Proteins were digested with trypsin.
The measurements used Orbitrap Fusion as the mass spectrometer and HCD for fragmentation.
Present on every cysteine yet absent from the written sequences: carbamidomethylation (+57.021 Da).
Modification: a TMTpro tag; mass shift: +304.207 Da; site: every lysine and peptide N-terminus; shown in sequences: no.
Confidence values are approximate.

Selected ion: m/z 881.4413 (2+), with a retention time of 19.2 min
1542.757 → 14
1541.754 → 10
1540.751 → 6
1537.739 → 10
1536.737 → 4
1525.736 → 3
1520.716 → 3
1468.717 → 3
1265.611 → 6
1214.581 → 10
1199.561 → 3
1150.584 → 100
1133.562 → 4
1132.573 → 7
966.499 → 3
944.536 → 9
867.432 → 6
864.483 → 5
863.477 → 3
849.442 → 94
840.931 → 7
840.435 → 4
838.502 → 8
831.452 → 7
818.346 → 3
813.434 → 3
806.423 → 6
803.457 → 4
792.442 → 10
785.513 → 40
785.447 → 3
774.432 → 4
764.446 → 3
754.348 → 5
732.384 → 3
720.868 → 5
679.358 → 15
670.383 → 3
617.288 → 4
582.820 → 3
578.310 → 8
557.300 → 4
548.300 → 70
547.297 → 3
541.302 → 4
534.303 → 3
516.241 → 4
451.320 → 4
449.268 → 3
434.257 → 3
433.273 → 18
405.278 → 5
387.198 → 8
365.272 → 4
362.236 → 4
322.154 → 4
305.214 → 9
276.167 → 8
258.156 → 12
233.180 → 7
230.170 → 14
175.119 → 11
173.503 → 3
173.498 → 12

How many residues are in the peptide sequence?
12 residues long.

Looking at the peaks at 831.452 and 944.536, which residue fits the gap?
Gap 113.084: leucine or isoleucine (L/I), residue mass 113.084.

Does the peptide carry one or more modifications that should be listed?
Yes, it is modified: oxidation on M11.

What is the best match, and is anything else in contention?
{"QDPSVLHTEEM[Oxidation]R": "99%"}

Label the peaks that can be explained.
175.119: y1+ +R | 322.154: y2+ +M[Oxidation] | 818.346: y6+ | 1214.581: y10+ | 433.273: b1+ +Q | 548.300: b2+ +D | 732.384: b4+ +PS | 831.452: b5+ +V | 944.536: b6+ +L | 541.302: b7++ +H | 720.868: b10++ +TEE | 258.156: y2-CH4SO+ | 387.198: y3-CH4SO+ | 516.241: y4-CH4SO+ | 617.288: y5-CH4SO+ | 754.348: y6-CH4SO+ | 867.432: y7-CH4SO+ | 966.499: y8-CH4SO+ | 1150.584: y10-CH4SO+ | 1265.611: y11-CH4SO+ | 582.820: b8-H2O++ | 405.278: a1+ | 803.457: a5+ | 849.442: precursor-CH4SO++ | 534.303: PSVLH internal | 305.214: intact tag

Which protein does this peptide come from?
Hsc70-interacting protein (St13, P50503), residues 18 to 29 (shared; other genes: 1).

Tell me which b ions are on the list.
b1, b2, b4, b5, b6, b7 and b10.

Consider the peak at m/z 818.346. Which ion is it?
mz=818.346; ion=y6+; description=the last 6 residues (HTEEMR), charge 1+

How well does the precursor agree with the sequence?
The theoretical value, m/z 881.4417, yields a relative error of -0.4 ppm.